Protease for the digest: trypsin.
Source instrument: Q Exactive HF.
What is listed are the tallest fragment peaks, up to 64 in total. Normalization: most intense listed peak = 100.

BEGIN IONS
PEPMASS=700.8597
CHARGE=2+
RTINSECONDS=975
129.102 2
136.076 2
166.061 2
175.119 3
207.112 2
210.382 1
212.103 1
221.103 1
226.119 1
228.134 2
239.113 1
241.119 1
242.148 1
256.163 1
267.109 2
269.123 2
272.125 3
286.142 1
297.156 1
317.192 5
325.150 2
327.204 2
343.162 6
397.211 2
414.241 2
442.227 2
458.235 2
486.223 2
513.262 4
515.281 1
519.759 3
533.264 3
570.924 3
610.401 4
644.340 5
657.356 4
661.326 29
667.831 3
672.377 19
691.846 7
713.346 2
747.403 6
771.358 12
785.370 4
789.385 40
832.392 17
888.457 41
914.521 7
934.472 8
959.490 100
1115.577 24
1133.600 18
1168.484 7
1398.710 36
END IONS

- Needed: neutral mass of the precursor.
  1399.705 Da [(m/z − 1.00728) × 2].

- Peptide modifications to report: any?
  No, none to report.

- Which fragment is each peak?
  m/z 175.12: y1
m/z 228.13: VQ internal
m/z 272.13: DVG internal
m/z 286.14: b3
m/z 317.19: y3
m/z 325.15: b4-H2O
m/z 327.20: VGVA internal
m/z 343.16: b4
m/z 442.23: b5
m/z 513.26: b6
m/z 533.26: y5
m/z 661.33: y7
m/z 691.85: parent-H2O²⁺
m/z 789.39: y8
m/z 888.46: y9
m/z 959.49: y10
m/z 1115.58: y12

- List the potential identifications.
  ADVGVAVQGATDAAR
How sure: 99%
Could also be: none

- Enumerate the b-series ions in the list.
  b3, b4, b5 and b6.

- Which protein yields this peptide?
  Plasma membrane ATPase (CHLRE_03g165050v5, A0A2K3DWP2), residues 661 to 675 (other genes whose proteins hold it: 1).

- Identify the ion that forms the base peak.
  Ion: y10. m/z: 959.490. Corresponds to the last 10 residues (AVQGATDAAR), charge 1+.